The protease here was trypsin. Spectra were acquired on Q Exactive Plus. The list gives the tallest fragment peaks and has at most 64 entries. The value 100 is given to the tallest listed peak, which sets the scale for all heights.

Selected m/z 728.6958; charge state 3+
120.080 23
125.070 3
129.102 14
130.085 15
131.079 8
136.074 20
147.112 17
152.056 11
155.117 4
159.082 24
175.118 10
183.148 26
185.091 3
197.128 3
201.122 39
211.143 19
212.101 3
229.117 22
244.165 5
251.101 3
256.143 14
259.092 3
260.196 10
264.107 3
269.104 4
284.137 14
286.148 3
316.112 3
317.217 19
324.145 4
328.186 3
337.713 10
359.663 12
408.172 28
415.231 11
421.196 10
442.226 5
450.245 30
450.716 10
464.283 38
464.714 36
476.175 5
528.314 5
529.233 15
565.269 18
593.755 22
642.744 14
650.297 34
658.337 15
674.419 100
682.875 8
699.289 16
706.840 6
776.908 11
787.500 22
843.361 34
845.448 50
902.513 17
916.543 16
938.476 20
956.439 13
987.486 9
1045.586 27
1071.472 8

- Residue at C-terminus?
  Lysine, symbol K.

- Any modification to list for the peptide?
  Yes, specifically phosphorylation on S8.

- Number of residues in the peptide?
  The peptide is 18 residues long.

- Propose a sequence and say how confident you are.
  * IPWHMGHS(ph)IEEIPIFGLK: 99%

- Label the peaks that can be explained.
  147.112 = y1 +K; 260.196 = y2 +L; 317.217 = y3 +G; 464.283 = y4 +F; 674.419 = y6 +PI; 337.713 = y6^2; 787.500 = y7 +I; 916.543 = y8 +E; 1045.586 = y9 +E; 211.143 = b2 +IP; 699.289 = b11^2; 129.102 = y1-18; 130.085 = y1-17; 682.875 = y12-98^2; 776.908 = y14-98^2; 845.448 = y15-98^2; 938.476 = y16-98^2; 421.196 = b7-18^2; 464.714 = b8-98^2; 650.297 = b11-98^2; 706.840 = b12-98^2; 183.148 = a2; 256.143 = internal-PW-28; 259.092 = internal-EE; 269.104 = internal-HM; 284.137 = internal-PW; 324.145 = internal-WH; 415.231 = internal-PIFG; 528.314 = internal-PIFGL; 120.080 = immonium F

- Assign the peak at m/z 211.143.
  What appears at m/z 211.143 is b2, namely the first 2 residues (IP), charge 1+.